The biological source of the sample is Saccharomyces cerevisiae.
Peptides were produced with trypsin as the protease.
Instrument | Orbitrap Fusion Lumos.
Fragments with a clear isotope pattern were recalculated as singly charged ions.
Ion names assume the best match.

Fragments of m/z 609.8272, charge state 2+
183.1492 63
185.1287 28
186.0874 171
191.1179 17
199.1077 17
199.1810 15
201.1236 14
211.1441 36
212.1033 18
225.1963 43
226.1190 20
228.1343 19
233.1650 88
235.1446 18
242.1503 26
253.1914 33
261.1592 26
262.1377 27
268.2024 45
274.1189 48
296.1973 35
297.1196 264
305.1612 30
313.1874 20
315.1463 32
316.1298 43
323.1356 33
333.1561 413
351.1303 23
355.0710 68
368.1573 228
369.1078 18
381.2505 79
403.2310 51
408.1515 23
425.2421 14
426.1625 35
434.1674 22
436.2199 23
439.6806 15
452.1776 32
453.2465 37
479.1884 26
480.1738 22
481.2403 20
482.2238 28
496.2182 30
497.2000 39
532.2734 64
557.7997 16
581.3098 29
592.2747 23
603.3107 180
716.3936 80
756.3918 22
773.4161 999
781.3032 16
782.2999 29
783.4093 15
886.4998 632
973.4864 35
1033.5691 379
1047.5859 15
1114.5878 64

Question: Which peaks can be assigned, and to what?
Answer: y3 +LDR (403.2310), y4 +E (532.2734), y5 +A (603.3107), y6 +L (716.3936), y7 +G (773.4161), y8 +I (886.4998), y9 +F (1033.5691), b2 +NA (186.0874), b3 +F (333.1561), y7-17 (756.3918), b3-18 (315.1463), b3-17 (316.1298), a3 (305.1612), internal-LA (185.1287), internal-FI-28 (233.1650), internal-GLA (242.1503), internal-FI (261.1592)

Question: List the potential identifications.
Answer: NAFIGLAELDR (prob. 99%)